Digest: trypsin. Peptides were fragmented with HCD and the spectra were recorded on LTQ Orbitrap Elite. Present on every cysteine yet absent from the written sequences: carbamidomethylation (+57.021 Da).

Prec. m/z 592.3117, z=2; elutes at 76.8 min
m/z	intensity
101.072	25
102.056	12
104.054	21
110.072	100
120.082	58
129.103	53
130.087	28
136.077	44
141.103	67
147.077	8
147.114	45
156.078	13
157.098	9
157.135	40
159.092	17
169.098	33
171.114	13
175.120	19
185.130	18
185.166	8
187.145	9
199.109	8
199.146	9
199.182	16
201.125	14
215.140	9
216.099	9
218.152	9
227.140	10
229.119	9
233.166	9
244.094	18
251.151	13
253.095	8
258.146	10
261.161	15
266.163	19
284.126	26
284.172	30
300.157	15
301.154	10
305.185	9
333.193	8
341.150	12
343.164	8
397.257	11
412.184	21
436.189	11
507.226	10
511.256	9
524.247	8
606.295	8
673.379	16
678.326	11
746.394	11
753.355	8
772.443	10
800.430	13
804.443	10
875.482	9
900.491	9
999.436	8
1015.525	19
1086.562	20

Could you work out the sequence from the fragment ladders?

Charge 2+ and m/z 592.3117 put the neutral mass of the precursor at 1182.609 Da.

The y ladder begins at 19.018 (water plus a proton) and is read from the C-terminus:
y1 147.114: +128.096 = K
y2 284.172: +137.058 = H
y3 397.257: +113.085 = L/I
y5 673.379: +276.122 = a gap that may be E + F (this step gives no order)
y6 772.443: +99.064 = V
y7 900.491: +128.048 = Q
y8 1015.525: +115.034 = D
y9 1086.562: +71.037 = A
Mass difference, last y ion to MH+: 97.05 = P

For the b series, read from the N-terminus and start from a proton (1.007):
b2 169.098: +168.091 = a gap that may be A + P (this step gives no order)
b3 284.126: +115.028 = D
b4 412.184: +128.058 = Q
b5 511.256: +99.072 = V

Together the steps give PADQV<gap 276.122>LHK, with each open stretch written as its mass. Read L as L or I.

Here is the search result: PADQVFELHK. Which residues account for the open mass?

- FE: calculated 276.111, observed 276.122
Peptide mass: 1182.603 Da (calculated).

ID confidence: 99%
Marked peaks: 147.114 = y1, 284.172 = y2, 397.257 = y3, 673.379 = y5, 772.443 = y6, 900.491 = y7, 1015.525 = y8, 1086.562 = y9, 169.098 = b2, 284.126 = b3, 412.184 = b4, 511.256 = b5, 129.103 = y1-H2O, 130.087 = y1-NH3, 266.163 = y2-H2O, 141.103 = a2, 216.099 = internal DQ-CO, 244.094 = internal DQ, 251.151 = internal LH, 343.164 = internal DQV, 101.072 = imm. Q, 102.056 = imm. E, 110.072 = imm. H, 120.082 = imm. F